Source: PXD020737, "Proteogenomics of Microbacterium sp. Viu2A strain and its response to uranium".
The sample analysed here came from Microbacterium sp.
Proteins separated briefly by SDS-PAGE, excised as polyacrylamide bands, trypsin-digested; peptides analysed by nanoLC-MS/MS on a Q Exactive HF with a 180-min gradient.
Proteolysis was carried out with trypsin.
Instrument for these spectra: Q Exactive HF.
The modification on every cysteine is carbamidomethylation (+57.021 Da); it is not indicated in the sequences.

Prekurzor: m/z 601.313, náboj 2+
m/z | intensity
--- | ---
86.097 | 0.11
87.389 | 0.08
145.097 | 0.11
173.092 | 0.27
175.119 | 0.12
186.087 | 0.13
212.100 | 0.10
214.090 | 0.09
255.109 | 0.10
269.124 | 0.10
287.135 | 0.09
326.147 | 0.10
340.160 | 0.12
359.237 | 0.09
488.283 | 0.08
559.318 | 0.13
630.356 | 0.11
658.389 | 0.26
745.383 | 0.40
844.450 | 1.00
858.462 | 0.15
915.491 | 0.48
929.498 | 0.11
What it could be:
1) GGATAGEVAELAR (confidence 99%)
Cleavages seen: 8 of 12 | Observed mass: 1200.611 Da | Order not fixed by the main ion series: G1-A3, G6-E7, L11-A12
Ion assignments: 86.097 is Imm-L/I, 145.097 is int. AT-CO, 173.092 is int. AT, 175.119 is y1, 186.087 is b3, 269.124 is b4-H2O, 287.135 is b4, 340.160 is b5-H2O, 359.237 is y3, 488.283 is y4, 559.318 is y5, 658.389 is y6, 844.450 is y8, 915.491 is y9